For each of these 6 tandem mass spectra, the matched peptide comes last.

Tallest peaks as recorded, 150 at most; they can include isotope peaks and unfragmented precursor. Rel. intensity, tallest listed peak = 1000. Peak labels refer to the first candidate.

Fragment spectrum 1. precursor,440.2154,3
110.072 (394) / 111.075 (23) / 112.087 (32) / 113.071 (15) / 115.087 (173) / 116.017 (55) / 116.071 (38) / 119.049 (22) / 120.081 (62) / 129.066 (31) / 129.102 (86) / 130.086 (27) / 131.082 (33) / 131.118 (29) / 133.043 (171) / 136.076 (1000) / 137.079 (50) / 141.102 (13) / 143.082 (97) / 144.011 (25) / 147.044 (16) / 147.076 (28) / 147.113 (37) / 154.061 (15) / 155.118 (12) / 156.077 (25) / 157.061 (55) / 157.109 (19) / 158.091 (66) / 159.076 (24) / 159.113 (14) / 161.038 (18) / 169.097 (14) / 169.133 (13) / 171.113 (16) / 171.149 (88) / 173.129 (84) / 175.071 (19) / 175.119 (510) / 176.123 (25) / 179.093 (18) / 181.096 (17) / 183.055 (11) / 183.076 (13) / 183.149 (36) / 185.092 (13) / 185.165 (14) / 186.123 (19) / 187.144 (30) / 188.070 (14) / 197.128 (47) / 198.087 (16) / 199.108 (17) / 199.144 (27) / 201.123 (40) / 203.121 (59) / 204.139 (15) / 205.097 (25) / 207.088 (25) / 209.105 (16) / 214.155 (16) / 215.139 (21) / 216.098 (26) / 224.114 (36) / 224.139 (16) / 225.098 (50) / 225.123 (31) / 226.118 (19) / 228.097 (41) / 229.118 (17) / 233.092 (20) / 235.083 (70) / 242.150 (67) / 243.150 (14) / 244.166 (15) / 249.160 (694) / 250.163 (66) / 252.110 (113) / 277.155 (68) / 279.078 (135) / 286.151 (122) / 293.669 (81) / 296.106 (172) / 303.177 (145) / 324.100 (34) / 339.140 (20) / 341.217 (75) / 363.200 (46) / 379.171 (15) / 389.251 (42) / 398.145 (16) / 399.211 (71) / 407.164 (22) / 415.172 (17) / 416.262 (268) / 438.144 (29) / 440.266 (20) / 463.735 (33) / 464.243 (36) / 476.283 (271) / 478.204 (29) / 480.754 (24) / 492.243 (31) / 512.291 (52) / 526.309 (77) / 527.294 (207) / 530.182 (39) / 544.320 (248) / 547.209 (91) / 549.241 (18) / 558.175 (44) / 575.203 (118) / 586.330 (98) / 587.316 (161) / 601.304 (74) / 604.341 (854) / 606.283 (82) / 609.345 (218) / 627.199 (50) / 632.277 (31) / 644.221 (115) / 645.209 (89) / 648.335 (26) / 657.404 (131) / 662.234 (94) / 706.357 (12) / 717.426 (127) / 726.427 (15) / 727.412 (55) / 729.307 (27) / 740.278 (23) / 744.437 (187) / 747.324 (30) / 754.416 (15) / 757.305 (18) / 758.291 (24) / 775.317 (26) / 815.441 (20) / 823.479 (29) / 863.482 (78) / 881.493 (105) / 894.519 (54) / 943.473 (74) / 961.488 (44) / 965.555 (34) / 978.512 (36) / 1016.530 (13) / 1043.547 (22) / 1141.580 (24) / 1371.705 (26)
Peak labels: 175.12 -> y1, 303.18 -> y2, 416.26 -> y3, 544.32 -> y4, 657.40 -> y5, 744.44 -> y6, 881.49 -> y7, 324.10 -> b2, 438.14 -> b3, 575.20 -> b4, 662.23 -> b5, 775.32 -> b6, 157.11 -> y1-H2O, 158.09 -> y1-NH3, 286.15 -> y2-NH3, 526.31 -> y4-H2O, 527.29 -> y4-NH3, 726.43 -> y6-H2O, 727.41 -> y6-NH3, 863.48 -> y7-H2O, 978.51 -> y8-NH3, 1141.58 -> y9-NH3, 558.18 -> b4-NH3, 644.22 -> b5-H2O, 645.21 -> b5-NH3, 757.31 -> b6-H2O, 758.29 -> b6-NH3, 133.04 -> a1, 296.11 -> a2, 547.21 -> a4, 747.32 -> a6, 173.13 -> internal SL-CO, 201.12 -> internal SL, 207.09 -> internal HS-H2O, 214.16 -> internal LQ-CO, 224.11 -> internal NH-CO, 225.10 -> internal HS, 242.15 -> internal LQ, 252.11 -> internal NH, 339.14 -> internal NHS, 415.17 -> internal YNH, 110.07 -> Imm-H, 112.09 -> Imm-R-NH3, 136.08 -> Imm-Y, 111.08 -> Imm-H isotope, 137.08 -> Imm-Y isotope, 176.12 -> y1 isotope, 243.15 -> internal LQ isotope
Top candidate: C[Carbamidomethyl]YNHSLQLQR (near certain, 99%)
Calculated mass: 1317.6248 Da | Precursor neutral mass: 1317.624 Da

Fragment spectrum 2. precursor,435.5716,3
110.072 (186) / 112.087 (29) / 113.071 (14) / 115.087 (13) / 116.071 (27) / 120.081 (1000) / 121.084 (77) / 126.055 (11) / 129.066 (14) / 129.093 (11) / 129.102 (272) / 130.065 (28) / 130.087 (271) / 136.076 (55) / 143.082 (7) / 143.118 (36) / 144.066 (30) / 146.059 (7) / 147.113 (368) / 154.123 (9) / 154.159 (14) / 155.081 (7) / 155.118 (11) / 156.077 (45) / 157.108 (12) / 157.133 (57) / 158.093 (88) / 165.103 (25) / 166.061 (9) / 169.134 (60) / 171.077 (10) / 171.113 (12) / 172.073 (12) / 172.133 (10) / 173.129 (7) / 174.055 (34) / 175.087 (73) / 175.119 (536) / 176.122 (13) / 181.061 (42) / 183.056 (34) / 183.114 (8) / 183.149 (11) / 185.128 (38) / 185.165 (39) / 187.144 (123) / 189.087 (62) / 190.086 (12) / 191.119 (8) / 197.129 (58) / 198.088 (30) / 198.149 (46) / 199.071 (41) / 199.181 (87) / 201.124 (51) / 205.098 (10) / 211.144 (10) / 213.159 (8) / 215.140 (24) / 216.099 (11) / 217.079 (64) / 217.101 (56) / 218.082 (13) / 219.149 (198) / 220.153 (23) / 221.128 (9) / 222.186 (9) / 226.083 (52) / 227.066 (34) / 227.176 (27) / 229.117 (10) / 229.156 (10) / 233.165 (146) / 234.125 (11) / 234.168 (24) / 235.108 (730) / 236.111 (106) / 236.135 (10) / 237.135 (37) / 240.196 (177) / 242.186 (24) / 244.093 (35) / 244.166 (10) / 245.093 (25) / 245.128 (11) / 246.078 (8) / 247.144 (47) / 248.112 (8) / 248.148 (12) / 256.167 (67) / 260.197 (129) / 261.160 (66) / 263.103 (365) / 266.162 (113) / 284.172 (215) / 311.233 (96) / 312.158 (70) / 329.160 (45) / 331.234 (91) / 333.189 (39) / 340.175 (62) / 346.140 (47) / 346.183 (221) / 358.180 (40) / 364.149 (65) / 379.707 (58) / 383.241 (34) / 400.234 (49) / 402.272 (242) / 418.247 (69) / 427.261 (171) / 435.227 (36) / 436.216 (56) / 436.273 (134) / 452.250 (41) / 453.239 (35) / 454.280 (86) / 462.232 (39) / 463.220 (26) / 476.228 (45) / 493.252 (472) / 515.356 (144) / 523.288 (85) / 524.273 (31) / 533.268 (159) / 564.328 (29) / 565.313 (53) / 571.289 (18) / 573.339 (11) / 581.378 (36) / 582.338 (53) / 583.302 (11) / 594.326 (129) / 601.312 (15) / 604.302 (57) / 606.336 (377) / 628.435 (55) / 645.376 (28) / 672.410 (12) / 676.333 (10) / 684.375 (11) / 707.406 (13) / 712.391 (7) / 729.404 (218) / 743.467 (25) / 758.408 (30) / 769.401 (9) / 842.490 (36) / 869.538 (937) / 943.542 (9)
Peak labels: 147.11 -> y1, 284.17 -> y2, 383.24 -> y3, 454.28 -> y4, 582.34 -> y5, 729.40 -> y6, 842.49 -> y7, 943.54 -> y8, 247.14 -> b2, 463.22 -> b4, 129.10 -> y1-H2O, 130.09 -> y1-NH3, 266.16 -> y2-H2O, 565.31 -> y5-NH3, 571.29 -> b10-NH3^2, 219.15 -> a2, 435.23 -> a4, 346.14 -> internal FDT-H2O, 364.15 -> internal FDT, 110.07 -> Imm-H, 120.08 -> Imm-F, 121.08 -> Imm-F isotope, 220.15 -> a2 isotope, 248.15 -> b2 isotope
Top candidate: VFDTIFQAVHK (near certain, 99%)
Calculated mass: 1303.6925 Da | Precursor neutral mass: 1303.693 Da

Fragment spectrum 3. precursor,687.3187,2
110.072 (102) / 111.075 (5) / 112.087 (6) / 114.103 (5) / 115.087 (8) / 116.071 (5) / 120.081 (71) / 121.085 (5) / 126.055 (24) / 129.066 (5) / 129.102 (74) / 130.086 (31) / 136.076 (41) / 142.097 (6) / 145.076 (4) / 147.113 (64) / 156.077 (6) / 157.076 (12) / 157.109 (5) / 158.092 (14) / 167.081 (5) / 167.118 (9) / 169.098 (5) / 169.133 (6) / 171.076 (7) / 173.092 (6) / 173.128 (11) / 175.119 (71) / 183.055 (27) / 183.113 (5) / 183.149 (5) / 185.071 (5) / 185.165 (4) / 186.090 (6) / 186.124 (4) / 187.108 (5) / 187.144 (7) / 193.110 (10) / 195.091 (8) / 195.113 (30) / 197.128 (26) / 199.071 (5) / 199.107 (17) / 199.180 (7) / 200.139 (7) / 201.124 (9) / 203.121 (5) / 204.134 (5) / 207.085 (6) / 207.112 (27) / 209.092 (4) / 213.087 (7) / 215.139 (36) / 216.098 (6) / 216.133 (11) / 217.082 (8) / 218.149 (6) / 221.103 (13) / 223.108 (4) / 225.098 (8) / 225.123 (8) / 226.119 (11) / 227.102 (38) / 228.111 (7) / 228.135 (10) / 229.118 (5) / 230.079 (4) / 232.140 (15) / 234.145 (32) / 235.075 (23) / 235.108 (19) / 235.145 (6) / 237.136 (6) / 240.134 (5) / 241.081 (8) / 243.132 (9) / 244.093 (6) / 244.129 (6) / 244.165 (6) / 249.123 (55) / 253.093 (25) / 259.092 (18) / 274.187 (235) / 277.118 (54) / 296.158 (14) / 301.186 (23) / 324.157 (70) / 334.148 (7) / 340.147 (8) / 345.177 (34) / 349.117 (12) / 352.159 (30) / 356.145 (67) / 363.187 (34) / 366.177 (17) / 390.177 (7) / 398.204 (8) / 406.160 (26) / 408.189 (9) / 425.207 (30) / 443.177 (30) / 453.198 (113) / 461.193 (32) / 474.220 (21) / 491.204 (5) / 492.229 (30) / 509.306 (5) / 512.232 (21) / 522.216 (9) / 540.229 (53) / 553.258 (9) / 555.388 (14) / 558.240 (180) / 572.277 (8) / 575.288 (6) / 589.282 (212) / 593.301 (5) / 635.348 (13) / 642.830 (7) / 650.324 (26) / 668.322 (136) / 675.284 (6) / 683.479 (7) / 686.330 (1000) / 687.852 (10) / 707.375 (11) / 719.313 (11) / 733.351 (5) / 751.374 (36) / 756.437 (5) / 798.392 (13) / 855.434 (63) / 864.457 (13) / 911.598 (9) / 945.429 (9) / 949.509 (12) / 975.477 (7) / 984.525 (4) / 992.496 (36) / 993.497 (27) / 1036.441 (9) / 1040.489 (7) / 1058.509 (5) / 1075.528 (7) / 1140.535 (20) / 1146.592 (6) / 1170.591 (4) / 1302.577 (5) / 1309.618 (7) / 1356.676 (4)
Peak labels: 175.12 -> y1, 274.19 -> y2, 635.35 -> y5, 855.43 -> y7, 992.50 -> y8, 235.11 -> b2, 157.11 -> y1-H2O, 158.09 -> y1-NH3, 1075.53 -> y9-CH4SO, 675.28 -> b6-CH4SO, 207.11 -> a2, 110.07 -> Imm-H, 112.09 -> Imm-R-NH3, 120.08 -> Imm-F, 136.08 -> Imm-Y, 111.08 -> Imm-H isotope, 121.09 -> Imm-F isotope, 993.50 -> y8 isotope
Top candidate: AYM[Oxidation]HGYFVDVR (near certain, 99%)
Calculated mass: 1372.6234 Da | Precursor neutral mass: 1372.623 Da

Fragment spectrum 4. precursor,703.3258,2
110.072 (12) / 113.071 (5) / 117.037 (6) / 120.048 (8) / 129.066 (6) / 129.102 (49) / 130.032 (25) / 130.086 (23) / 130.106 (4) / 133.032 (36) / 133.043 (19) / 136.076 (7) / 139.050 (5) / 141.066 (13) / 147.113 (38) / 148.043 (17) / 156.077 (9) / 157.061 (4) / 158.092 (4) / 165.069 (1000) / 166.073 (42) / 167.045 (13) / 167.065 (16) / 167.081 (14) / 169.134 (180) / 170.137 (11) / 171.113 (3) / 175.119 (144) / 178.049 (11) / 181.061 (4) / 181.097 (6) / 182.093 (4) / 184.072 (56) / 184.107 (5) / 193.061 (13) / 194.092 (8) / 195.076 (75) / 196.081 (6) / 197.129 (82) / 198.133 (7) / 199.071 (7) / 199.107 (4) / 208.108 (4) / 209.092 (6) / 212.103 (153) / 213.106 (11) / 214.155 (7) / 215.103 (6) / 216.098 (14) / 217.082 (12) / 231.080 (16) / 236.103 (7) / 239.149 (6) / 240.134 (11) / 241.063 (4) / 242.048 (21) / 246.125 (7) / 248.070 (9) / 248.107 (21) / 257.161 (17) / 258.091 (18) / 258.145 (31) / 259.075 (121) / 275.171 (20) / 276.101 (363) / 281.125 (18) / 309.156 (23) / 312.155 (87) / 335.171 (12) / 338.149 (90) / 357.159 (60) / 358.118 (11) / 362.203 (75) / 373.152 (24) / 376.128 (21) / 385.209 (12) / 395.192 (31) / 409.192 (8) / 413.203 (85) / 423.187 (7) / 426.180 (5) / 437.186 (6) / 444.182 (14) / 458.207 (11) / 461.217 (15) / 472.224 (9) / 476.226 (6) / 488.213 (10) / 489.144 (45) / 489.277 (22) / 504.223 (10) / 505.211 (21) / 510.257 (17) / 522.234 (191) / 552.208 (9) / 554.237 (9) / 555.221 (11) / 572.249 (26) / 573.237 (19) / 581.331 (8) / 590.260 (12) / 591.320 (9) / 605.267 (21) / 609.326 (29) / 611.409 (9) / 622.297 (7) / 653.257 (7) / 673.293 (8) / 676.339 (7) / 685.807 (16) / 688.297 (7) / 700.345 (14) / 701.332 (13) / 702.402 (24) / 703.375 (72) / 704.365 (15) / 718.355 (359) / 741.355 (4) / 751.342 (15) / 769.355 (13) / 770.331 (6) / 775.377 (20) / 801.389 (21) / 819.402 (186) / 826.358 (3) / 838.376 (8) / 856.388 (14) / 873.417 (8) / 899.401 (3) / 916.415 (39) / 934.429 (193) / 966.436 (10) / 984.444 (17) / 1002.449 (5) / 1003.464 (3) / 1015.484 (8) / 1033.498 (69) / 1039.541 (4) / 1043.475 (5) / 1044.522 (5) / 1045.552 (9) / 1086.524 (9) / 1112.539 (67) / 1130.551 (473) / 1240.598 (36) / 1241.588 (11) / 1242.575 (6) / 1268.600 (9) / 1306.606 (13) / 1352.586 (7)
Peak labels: 147.11 -> y1, 275.17 -> y2, 362.20 -> y3, 522.23 -> y4, 718.36 -> y6, 819.40 -> y7, 934.43 -> y8, 1033.50 -> y9, 1130.55 -> y10, 276.10 -> b2, 373.15 -> b3, 472.22 -> b4, 688.30 -> b6, 129.10 -> y1-H2O, 130.09 -> y1-NH3, 257.16 -> y2-H2O, 258.15 -> y2-NH3, 504.22 -> y4-H2O, 505.21 -> y4-NH3, 700.35 -> y6-H2O, 701.33 -> y6-NH3, 801.39 -> y7-H2O, 916.42 -> y8-H2O, 1015.48 -> y9-H2O, 1112.54 -> y10-H2O, 1240.60 -> y11-H2O, 212.10 -> b2-CH4SO, 258.09 -> b2-H2O, 259.08 -> b2-NH3, 309.16 -> b3-CH4SO, 120.05 -> a1, 248.11 -> a2, 169.13 -> internal PV-CO, 171.11 -> internal TP-CO, 181.10 -> internal TP-H2O, 197.13 -> internal PV, 199.07 -> internal DT-H2O, 199.11 -> internal TP, 215.10 -> internal VD, 216.10 -> internal SQ, 217.08 -> internal DT, 248.07 -> internal C[Carbamidomethyl]S, 312.16 -> internal PVD, 357.16 -> internal PVC[Carbamidomethyl], 358.12 -> internal C[Carbamidomethyl]SQ-H2O, 376.13 -> internal C[Carbamidomethyl]SQ, 413.20 -> internal PVDT, 458.21 -> internal TPVC[Carbamidomethyl], 510.26 -> internal PVDTP, 572.25 -> internal PVC[Carbamidomethyl]SQ, 609.33 -> internal PVDTPV, 133.04 -> Imm-C(cam), 130.11 -> y1-H2O isotope, 170.14 -> internal PV-CO isotope, 198.13 -> internal PV isotope, 213.11 -> b2-CH4SO isotope
Top candidate: M[Oxidation]QPVDTPVC[Carbamidomethyl]SQK (near certain, 99%)
Calculated mass: 1404.6377 Da | Precursor neutral mass: 1404.637 Da

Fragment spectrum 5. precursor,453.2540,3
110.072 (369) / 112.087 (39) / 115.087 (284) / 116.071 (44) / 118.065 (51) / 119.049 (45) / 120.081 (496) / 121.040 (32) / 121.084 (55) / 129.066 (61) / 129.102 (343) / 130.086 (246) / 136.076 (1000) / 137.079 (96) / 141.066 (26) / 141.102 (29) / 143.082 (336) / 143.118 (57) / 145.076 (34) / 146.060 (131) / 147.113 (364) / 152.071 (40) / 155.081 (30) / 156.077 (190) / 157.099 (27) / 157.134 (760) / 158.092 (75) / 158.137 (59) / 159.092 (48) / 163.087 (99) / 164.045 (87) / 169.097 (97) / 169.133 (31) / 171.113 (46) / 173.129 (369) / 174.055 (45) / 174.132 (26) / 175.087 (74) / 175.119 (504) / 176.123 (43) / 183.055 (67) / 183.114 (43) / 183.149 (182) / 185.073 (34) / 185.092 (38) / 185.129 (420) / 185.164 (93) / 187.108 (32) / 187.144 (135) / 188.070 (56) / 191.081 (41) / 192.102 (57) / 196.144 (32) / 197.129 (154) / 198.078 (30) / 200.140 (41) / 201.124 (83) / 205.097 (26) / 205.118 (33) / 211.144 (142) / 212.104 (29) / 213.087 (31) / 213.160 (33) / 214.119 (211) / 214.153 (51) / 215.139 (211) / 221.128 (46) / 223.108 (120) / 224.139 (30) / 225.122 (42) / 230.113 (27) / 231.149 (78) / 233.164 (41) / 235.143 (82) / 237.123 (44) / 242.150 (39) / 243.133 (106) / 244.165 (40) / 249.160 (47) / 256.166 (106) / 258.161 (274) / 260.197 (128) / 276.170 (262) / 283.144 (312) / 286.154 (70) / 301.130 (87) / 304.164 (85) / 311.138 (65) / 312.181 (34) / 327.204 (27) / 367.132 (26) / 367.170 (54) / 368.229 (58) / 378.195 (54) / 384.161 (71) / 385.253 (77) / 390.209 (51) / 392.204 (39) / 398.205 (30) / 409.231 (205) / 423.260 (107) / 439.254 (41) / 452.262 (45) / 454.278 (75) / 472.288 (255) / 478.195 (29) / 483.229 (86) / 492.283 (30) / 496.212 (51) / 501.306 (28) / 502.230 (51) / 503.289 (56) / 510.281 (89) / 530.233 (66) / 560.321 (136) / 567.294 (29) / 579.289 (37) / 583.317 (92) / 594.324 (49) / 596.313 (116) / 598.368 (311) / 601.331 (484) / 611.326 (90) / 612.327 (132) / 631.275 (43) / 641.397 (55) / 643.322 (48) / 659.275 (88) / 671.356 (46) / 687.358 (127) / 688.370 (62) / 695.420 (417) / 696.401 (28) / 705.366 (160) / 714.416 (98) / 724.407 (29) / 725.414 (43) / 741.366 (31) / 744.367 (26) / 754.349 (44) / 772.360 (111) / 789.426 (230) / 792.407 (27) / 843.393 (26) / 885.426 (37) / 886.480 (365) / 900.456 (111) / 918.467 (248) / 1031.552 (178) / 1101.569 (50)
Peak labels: 147.11 -> y1, 260.20 -> y2, 423.26 -> y3, 560.32 -> y4, 789.43 -> y6, 918.47 -> y7, 1031.55 -> y8, 185.13 -> b2, 256.17 -> b3, 327.20 -> b4, 129.10 -> y1-H2O, 130.09 -> y1-NH3, 671.36 -> y5-NH3, 900.46 -> y7-H2O, 157.13 -> a2, 214.12 -> internal AAA, 367.17 -> internal TQH, 496.21 -> internal ETQH, 530.23 -> internal TQHY, 110.07 -> Imm-H, 136.08 -> Imm-Y, 137.08 -> Imm-Y isotope, 158.14 -> a2 isotope
Top candidate: LAAALETQHYIK (near certain, 99%)
Calculated mass: 1356.7402 Da | Precursor neutral mass: 1356.740 Da

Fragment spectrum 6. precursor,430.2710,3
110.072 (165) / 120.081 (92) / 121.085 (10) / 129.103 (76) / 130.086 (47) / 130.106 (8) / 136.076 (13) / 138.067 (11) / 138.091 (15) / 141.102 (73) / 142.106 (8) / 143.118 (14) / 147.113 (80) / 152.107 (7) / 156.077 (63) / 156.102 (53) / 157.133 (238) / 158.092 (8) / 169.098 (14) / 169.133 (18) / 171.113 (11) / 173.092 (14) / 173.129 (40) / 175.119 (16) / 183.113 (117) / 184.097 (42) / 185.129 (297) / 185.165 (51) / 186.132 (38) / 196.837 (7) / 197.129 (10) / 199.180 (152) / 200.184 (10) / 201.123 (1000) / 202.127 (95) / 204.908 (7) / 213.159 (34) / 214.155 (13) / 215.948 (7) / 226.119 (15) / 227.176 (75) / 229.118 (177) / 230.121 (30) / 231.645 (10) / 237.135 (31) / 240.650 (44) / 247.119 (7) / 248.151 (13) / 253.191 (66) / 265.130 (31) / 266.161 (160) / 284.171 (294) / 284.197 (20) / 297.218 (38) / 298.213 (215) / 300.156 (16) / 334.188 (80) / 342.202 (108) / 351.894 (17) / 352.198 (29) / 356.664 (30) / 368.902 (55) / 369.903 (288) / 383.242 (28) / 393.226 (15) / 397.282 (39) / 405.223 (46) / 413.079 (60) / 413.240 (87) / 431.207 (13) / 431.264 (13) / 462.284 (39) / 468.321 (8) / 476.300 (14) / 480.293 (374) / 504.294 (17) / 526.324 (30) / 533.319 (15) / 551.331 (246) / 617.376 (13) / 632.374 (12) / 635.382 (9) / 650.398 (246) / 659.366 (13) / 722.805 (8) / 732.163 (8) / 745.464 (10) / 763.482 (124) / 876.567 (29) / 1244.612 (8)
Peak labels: 147.11 -> y1, 284.17 -> y2, 383.24 -> y3, 480.29 -> y4, 240.65 -> y4^2, 551.33 -> y5, 650.40 -> y6, 763.48 -> y7, 876.57 -> y8, 229.12 -> b2, 342.20 -> b3, 413.24 -> b4, 526.32 -> b5, 129.10 -> y1-H2O, 130.09 -> y1-NH3, 266.16 -> y2-H2O, 462.28 -> y4-H2O, 201.12 -> a2, 141.10 -> internal AP-CO, 143.12 -> internal VA-CO, 157.13 -> internal LA-CO, 169.10 -> internal AP, 169.13 -> internal PV-CO, 171.11 -> internal VA, 185.13 -> internal LA, 185.17 -> internal LV-CO, 197.13 -> internal PV, 199.18 -> internal LL-CO, 213.16 -> internal LV, 227.18 -> internal LL, 237.14 -> internal VH, 284.20 -> internal LVA, 298.21 -> internal LLA, 334.19 -> internal PVH, 397.28 -> internal ALLV, 405.22 -> internal APVH, 110.07 -> Imm-H, 130.11 -> y1-H2O isotope, 142.11 -> internal AP-CO isotope, 186.13 -> internal LA isotope, 200.18 -> internal LL-CO isotope, 202.13 -> a2 isotope, 230.12 -> b2 isotope
Top candidate: DLLALLVAPVHK (near certain, 99%)
Calculated mass: 1287.7915 Da | Precursor neutral mass: 1287.791 Da

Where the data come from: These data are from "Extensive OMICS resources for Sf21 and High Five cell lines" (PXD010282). Species in the dataset: Spodoptera frugiperda and Trichoplusia ni. Protease: trypsin. The peak lists were processed by MaxQuant, which moves fragments of known charge to their 1+ m/z.